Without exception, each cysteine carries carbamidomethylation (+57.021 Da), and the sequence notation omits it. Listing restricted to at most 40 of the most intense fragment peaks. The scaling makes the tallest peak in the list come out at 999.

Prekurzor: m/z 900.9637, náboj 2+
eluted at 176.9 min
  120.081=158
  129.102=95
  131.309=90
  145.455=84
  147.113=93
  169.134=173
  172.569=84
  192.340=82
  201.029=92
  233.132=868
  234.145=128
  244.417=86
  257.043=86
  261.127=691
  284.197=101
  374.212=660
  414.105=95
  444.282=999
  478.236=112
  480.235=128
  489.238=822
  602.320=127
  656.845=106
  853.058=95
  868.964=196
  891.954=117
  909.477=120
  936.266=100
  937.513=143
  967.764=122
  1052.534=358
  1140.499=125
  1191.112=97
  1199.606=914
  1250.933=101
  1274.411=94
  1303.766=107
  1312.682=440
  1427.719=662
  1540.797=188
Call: M[Oxidation]LLDIFDENLHPLSK
Estimated confidence: firm, 99%
Mods: oxidation on M1 | Formula: C81H129N19O25S | Calculated mass: 1799.9128 Da | Error: +0.0 ppm | Bonds covered: 9 of 14 | From protein: Cyclin-Y (CCNY, Q8ND76)
Identified fragments:
* 444.282 = y4
* 1199.606 = y10
* 233.132 = a2
* 489.238 = b4
* 261.127 = b2
* 1427.719 = y12
* 374.212 = b3
* 1312.682 = y11
* 1052.534 = y9
* 868.964 = precursor-CH4SO^2
* 1540.797 = y13
* 120.081 = F immonium
* 937.513 = y8
* 234.145 = y2
* 602.320 = b5
* 891.954 = precursor-H2O^2
* 656.845 = y11^2
* 129.102 = y1-H2O
* 147.113 = y1

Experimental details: In terms of species, the sample is from Homo sapiens. Sample details: material: cells; strain: 143B.TK- and its rho0 derivative (mixed); method: SILAC labelling, Q Exactive; silac mix: rho0 cells versus parental 143B.TK- cells. The digest was prepared with trypsin. The data were collected using HCD fragmentation.